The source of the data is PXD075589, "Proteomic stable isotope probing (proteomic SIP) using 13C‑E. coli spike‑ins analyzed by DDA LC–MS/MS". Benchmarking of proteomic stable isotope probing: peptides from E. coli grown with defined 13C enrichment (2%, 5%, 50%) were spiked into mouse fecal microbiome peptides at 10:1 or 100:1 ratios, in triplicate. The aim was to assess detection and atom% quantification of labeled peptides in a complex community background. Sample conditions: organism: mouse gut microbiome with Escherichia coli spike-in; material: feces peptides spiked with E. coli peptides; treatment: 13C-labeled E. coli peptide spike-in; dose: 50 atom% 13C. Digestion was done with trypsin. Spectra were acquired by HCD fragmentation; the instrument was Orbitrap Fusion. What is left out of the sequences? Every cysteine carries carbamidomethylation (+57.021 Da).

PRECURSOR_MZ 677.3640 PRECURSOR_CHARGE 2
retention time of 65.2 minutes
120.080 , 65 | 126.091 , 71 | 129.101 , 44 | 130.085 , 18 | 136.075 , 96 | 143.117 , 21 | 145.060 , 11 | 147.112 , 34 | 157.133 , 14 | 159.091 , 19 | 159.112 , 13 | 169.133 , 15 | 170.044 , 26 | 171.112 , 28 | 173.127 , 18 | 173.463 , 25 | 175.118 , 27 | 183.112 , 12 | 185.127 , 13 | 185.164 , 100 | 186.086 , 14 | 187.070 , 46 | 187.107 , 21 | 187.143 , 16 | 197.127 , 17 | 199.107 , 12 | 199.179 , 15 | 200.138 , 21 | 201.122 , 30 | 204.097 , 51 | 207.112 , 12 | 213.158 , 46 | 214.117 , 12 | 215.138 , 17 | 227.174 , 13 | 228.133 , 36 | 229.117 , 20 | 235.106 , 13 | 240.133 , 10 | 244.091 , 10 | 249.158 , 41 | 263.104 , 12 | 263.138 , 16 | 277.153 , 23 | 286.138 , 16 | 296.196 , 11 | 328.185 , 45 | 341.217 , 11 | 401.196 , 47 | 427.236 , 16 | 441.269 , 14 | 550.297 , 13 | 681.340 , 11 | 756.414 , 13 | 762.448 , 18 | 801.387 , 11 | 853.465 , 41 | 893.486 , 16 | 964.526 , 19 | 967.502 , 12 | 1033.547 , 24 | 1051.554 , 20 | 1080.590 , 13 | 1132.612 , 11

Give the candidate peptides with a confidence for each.
  VLDLIAHMASVNA - confident, 99%

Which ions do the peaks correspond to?
185.164 (a2+), 186.086 (y2-H2O+), 187.070 (y2-NH3+), 204.097 (y2+), 213.158 (b2+), 286.138 (y3-NH3+), 328.185 (b3+), 441.269 (b4+), 762.448 (b7+), 893.486 (b8+), 964.526 (b9+), 1033.547 (b10-H2O+), 1051.554 (b10+), 1132.612 (b11-H2O+)

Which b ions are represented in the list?
b2, b3, b4, b7, b8, b9 and b10.